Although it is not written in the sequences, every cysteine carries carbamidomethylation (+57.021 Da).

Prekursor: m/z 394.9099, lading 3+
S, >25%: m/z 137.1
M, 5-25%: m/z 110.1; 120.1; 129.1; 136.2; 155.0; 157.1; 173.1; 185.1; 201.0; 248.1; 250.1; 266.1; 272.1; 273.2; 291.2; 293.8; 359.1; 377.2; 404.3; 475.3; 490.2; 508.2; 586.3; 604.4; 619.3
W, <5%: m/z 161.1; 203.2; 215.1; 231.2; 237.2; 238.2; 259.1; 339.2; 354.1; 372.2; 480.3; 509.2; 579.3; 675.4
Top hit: K[Label:13C(6)15N(2)]EELAEALK[Label:13C(6)15N(2)]K[Label:13C(6)15N(2)] - 0.99
Modifications: a heavy SILAC label on K1, a heavy SILAC label on K9 and a heavy SILAC label on K10
Chemical formula: C33[13C]18H91N7[15N]6O17
Calculated mass: 1181.7082 Da
Precursor error: -0.3 ppm
Explained intensity: 64%
Bond coverage: 7 of 9
Organism: Homo sapiens
Stretches of unproven order: K1-E2, E3-L4
Interpreted peaks: 137.1 is y1-18, 155.0 is y1, 248.1 is b2-18, 266.1 is b2, 273.2 is y2-18, 291.2 is y2, 377.2 is b3-18, 404.3 is y3, 475.3 is y4, 480.3 is a4, 490.2 is b4-18, 508.2 is b4, 509.2 is b4 isotope, 579.3 is b5, 586.3 is y5-18, 604.4 is y5, 675.4 is y6

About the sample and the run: organism=Homo sapiens. Mass spectrometer used: Orbitrap Fusion. Expect fragment mass errors of up to 0.5 m/z.